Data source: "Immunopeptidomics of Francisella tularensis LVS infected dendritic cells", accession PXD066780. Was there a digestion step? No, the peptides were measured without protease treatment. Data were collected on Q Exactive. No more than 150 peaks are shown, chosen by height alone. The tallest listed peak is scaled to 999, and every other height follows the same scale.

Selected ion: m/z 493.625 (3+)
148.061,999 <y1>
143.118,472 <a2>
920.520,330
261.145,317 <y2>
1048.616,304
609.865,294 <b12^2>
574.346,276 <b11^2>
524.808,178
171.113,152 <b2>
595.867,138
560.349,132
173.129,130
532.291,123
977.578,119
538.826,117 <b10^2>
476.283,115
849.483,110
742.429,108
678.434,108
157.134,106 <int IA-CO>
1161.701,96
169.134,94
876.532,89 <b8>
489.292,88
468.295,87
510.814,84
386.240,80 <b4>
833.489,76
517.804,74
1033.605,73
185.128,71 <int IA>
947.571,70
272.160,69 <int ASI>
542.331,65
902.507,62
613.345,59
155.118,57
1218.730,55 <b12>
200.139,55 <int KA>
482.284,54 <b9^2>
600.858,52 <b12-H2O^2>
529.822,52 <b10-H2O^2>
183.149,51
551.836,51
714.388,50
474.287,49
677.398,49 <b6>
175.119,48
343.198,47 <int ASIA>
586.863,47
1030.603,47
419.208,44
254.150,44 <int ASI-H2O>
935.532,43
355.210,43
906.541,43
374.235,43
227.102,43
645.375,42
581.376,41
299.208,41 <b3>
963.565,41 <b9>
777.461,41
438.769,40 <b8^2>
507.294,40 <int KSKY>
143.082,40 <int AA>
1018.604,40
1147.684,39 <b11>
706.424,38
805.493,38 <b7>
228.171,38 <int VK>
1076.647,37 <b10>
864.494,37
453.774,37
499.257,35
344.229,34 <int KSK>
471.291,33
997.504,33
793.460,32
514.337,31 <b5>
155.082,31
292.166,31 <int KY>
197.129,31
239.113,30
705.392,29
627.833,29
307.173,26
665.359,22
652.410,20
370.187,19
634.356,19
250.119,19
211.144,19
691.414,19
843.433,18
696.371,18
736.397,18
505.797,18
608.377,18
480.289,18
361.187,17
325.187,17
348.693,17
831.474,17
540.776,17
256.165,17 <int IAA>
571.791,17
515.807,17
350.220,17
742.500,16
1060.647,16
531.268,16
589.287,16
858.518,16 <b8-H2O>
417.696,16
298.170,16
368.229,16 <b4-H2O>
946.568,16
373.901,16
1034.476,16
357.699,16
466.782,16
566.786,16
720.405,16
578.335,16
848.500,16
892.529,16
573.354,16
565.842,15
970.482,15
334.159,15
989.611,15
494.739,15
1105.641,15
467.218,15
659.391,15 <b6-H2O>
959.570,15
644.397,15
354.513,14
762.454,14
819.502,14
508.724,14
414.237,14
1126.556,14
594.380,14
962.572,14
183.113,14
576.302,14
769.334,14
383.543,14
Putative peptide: AVKSKYKASIAALE
Confidence: very strong
Lower-ranked matches: none in contention
Elemental formula: C67H115N17O20
Backbone bonds with an ion: 12 of 13
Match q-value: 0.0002
Measured neutral mass: 1477.853 Da
Order not fixed by the main ion series: A1-V2